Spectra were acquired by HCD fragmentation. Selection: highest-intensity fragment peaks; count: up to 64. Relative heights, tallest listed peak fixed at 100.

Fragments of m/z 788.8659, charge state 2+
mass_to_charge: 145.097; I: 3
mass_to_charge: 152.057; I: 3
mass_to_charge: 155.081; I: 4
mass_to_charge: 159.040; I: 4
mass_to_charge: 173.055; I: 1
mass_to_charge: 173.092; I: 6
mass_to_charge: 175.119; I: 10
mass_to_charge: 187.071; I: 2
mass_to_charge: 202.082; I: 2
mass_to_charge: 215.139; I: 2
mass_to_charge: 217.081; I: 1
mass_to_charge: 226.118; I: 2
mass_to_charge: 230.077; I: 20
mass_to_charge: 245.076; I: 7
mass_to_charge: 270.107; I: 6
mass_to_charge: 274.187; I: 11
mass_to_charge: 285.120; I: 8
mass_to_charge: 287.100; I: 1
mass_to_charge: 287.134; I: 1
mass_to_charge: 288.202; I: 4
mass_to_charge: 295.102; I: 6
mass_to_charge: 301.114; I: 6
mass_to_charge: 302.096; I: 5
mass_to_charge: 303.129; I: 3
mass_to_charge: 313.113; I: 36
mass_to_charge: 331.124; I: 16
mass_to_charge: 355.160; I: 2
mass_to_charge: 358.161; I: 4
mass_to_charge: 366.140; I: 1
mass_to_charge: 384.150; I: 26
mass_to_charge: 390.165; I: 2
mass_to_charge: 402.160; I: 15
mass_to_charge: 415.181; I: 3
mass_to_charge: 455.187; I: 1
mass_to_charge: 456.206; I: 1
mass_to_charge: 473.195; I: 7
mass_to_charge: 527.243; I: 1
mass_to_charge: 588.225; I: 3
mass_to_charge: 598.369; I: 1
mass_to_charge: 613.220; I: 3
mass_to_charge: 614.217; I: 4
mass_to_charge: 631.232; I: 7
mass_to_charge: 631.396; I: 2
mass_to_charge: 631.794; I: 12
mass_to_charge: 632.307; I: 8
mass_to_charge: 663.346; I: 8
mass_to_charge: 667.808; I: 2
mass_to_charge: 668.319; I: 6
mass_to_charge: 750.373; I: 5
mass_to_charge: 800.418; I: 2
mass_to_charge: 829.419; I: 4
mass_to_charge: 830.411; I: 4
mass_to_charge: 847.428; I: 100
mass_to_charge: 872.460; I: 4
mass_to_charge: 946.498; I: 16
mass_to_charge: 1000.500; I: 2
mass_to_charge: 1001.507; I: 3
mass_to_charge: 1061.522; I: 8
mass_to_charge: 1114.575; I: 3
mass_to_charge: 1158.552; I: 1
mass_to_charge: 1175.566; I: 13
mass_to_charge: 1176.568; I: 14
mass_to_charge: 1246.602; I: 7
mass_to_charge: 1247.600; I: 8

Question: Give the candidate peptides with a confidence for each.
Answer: [+43.0058]-DATANDVPSPYEVR, probability 99%

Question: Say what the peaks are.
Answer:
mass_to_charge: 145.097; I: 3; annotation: internal AT-CO
mass_to_charge: 152.057; I: 3; annotation: unassigned
mass_to_charge: 155.081; I: 4; annotation: internal AT-H2O
mass_to_charge: 159.040; I: 4; annotation: b1
mass_to_charge: 173.055; I: 1; annotation: unassigned
mass_to_charge: 173.092; I: 6; annotation: internal AT
mass_to_charge: 175.119; I: 10; annotation: y1
mass_to_charge: 187.071; I: 2; annotation: unassigned
mass_to_charge: 202.082; I: 2; annotation: a2
mass_to_charge: 215.139; I: 2; annotation: unassigned
mass_to_charge: 217.081; I: 1; annotation: unassigned
mass_to_charge: 226.118; I: 2; annotation: unassigned
mass_to_charge: 230.077; I: 20; annotation: b2
mass_to_charge: 245.076; I: 7; annotation: unassigned
mass_to_charge: 270.107; I: 6; annotation: unassigned
mass_to_charge: 274.187; I: 11; annotation: y2
mass_to_charge: 285.120; I: 8; annotation: unassigned
mass_to_charge: 287.100; I: 1; annotation: unassigned
mass_to_charge: 287.134; I: 1; annotation: internal TAN
mass_to_charge: 288.202; I: 4; annotation: unassigned
mass_to_charge: 295.102; I: 6; annotation: unassigned
mass_to_charge: 301.114; I: 6; annotation: internal AND
mass_to_charge: 302.096; I: 5; annotation: unassigned
mass_to_charge: 303.129; I: 3; annotation: a3
mass_to_charge: 313.113; I: 36; annotation: b3-H2O
mass_to_charge: 331.124; I: 16; annotation: b3
mass_to_charge: 355.160; I: 2; annotation: unassigned
mass_to_charge: 358.161; I: 4; annotation: unassigned
mass_to_charge: 366.140; I: 1; annotation: unassigned
mass_to_charge: 384.150; I: 26; annotation: b4-H2O
mass_to_charge: 390.165; I: 2; annotation: internal PYE
mass_to_charge: 402.160; I: 15; annotation: b4
mass_to_charge: 415.181; I: 3; annotation: unassigned
mass_to_charge: 455.187; I: 1; annotation: unassigned
mass_to_charge: 456.206; I: 1; annotation: unassigned
mass_to_charge: 473.195; I: 7; annotation: unassigned
mass_to_charge: 527.243; I: 1; annotation: unassigned
mass_to_charge: 588.225; I: 3; annotation: unassigned
mass_to_charge: 598.369; I: 1; annotation: unassigned
mass_to_charge: 613.220; I: 3; annotation: b6-H2O
mass_to_charge: 614.217; I: 4; annotation: unassigned
mass_to_charge: 631.232; I: 7; annotation: b6
mass_to_charge: 631.396; I: 2; annotation: unassigned
mass_to_charge: 631.794; I: 12; annotation: unassigned
mass_to_charge: 632.307; I: 8; annotation: unassigned
mass_to_charge: 663.346; I: 8; annotation: y5
mass_to_charge: 667.808; I: 2; annotation: unassigned
mass_to_charge: 668.319; I: 6; annotation: unassigned
mass_to_charge: 750.373; I: 5; annotation: y6
mass_to_charge: 800.418; I: 2; annotation: unassigned
mass_to_charge: 829.419; I: 4; annotation: y7-H2O
mass_to_charge: 830.411; I: 4; annotation: unassigned
mass_to_charge: 847.428; I: 100; annotation: y7
mass_to_charge: 872.460; I: 4; annotation: unassigned
mass_to_charge: 946.498; I: 16; annotation: y8
mass_to_charge: 1000.500; I: 2; annotation: unassigned
mass_to_charge: 1001.507; I: 3; annotation: unassigned
mass_to_charge: 1061.522; I: 8; annotation: y9
mass_to_charge: 1114.575; I: 3; annotation: unassigned
mass_to_charge: 1158.552; I: 1; annotation: unassigned
mass_to_charge: 1175.566; I: 13; annotation: y10
mass_to_charge: 1176.568; I: 14; annotation: y10 M+1
mass_to_charge: 1246.602; I: 7; annotation: y11
mass_to_charge: 1247.600; I: 8; annotation: y11 M+1

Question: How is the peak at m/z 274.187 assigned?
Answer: m/z 274.187 is labelled y2, which refers to the last 2 residues (VR), charge 1+.

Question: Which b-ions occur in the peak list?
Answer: b1, b2, b3, b4 and b6.